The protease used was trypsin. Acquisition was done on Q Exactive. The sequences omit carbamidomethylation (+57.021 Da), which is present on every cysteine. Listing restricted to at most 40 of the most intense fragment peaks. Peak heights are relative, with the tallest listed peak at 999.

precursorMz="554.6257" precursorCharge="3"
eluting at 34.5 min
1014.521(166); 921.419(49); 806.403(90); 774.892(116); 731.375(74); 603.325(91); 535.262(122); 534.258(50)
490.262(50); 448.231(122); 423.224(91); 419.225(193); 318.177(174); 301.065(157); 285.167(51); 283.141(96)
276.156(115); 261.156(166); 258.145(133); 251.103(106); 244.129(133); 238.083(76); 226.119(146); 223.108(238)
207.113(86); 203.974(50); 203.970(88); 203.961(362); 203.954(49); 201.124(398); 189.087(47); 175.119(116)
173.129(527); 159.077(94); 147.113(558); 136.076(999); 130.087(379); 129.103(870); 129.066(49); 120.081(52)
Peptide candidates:
#1 ISYAGRPPAASTATGNK (99%)
Formula: C71H116N22O24
Calculated mass: 1660.8533 Da
Mass error: +1.2 ppm
Explained intensity: 73%
Bonds covered: 8 of 16
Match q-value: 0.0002
Order not shown by the fragments: Y3-R6, P7-T12
Marked peaks: imm(Y) 136.08 | y1-H2O 129.10 | y1 147.11 | a2 173.13 | b2 201.12 | y1-NH3 130.09 | int. SY-CO 223.11 | y4 419.23 | y3 318.18 | y2 261.16 | y11 1014.52 | y2-NH3 244.13 | int. YAGR 448.23 | y16++ 774.89 | int. SY 251.10 | int. AS 159.08 | y15++ 731.38 | int. AGR 285.17 | y5 490.26 | int. AG 129.07 | int. ST 189.09